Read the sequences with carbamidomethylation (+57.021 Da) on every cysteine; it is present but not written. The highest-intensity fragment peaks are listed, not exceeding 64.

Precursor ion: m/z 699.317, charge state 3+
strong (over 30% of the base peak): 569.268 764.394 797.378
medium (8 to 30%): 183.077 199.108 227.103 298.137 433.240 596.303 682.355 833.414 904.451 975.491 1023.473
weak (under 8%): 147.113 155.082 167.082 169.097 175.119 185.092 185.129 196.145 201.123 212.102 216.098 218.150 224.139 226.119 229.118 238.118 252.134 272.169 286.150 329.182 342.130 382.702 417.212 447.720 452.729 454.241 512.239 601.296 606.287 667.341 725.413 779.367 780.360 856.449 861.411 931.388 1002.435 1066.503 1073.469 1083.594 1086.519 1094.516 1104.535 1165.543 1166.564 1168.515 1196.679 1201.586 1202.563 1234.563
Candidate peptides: {"REPADLDPEAAS(+79.97)PAYSQAK": "99%"}
Modified residues: phosphorylation on S12
Chemical formula: C86H135N24O35P
Monoisotopic mass: 2094.9259 Da
Bonds covered: 15 of 18
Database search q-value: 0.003
Protein match: Isoform 6 of Unconventional myosin-XVIIIa (Myo18a, Q9JMH9-6)
Residues: 329-347
Organism: Mus musculus
Order not fixed by the main ion series: R1-E2, P3-A4, S16-Q17
Explained peaks: 147.11: y1; 169.10: int. PA; 199.11: int. EP-CO; 201.12: y2-NH3; 216.10: int. SQ; 218.15: y2; 227.10: int. EP; 229.12: int. DL; 286.15: b2; 298.14: int. EPA; 329.18: y3-NH3; 342.13: int. DPE; 382.70: y7²⁺; 417.21: y8-H3PO4²⁺; 433.24: y4; 447.72: b8²⁺; 452.73: y9-H3PO4²⁺; 454.24: b4; 512.24: b9²⁺; 569.27: b5; 596.30: y5; 601.30: y12-H3PO4²⁺; 667.34: y6; 682.36: b6; 764.39: y7; 779.37: b7-H2O; 780.36: b7-NH3; 797.38: b7; 833.41: y8-H3PO4; 904.45: y9-H3PO4; 931.39: y8; 975.49: y10-H3PO4; 1002.44: y9; 1023.47: b9; 1073.47: y10; 1094.52: b10; 1104.54: y11-H3PO4; 1165.54: b11; 1201.59: y12-H3PO4; 1234.56: b12-H3PO4

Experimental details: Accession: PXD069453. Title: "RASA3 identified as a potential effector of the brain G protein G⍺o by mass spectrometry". Species: Mus musculus. Protease for the digest: trypsin. Acquisition: HCD on Q Exactive Plus.